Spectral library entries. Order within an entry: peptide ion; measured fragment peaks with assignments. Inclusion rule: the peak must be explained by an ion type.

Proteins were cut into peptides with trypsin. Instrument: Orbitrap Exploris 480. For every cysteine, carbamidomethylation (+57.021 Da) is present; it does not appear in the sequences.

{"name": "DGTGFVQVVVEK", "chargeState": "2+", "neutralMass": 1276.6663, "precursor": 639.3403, "ions": [[375.2235, 100.0, "y3"], [701.4180, 84.1, "y6"], [800.4800, 73.1, "y7"], [573.3523, 70.3, "y5"], [120.0808, 70.2, "immonium F"], [474.2861, 62.1, "y4"], [147.1124, 47.9, "y1"], [1004.5720, 45.5, "y9"], [313.1135, 45.2, "b4-H2O"]]}
How sure: 0.99